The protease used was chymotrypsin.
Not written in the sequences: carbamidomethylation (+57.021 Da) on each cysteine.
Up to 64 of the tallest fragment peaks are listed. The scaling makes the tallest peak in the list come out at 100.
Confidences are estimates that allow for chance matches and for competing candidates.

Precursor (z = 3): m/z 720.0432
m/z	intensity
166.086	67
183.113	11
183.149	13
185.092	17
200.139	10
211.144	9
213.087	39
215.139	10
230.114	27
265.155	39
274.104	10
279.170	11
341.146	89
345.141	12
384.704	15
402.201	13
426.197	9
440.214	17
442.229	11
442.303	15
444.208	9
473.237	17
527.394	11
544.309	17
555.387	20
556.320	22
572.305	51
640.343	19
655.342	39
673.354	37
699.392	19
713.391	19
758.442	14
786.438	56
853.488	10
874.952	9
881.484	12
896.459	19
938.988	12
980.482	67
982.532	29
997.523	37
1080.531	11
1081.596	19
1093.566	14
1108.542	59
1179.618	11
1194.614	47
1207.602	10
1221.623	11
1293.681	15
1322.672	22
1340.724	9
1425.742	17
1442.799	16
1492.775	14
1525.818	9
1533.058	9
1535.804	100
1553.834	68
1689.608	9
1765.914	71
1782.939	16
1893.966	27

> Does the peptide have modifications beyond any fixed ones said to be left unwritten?
No modifications to list.

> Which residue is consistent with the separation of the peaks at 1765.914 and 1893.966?
The peaks are 128.052 apart, matching glutamine (Q) with residue mass 128.059.

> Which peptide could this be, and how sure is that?
1. KSGEAVTLPDGRTIQPDQVF 0.99

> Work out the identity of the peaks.
y1 +F (166.086), y2 +V (265.155), b4 (402.201), b5 +A (473.237), b6 +V (572.305), b7 +T (673.354), b8 +L (786.438), b14²⁺ (713.391), b15 +Q (1553.834), b17 +PD (1765.914), b18 +Q (1893.966), b7-H2O (655.342), b12-NH3 (1194.614), b17-NH3²⁺ (874.952), a6 (544.309), a8 (758.442), int. LP-CO (183.149), int. PD-CO (185.092), int. LP (211.144), int. PD (213.087), int. TL (215.139), int. SGE (274.104), int. QPD (341.146), int. SGEA (345.141), int. PDQV (440.214), int. PDGRTI (640.343)

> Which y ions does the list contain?
y1 and y2.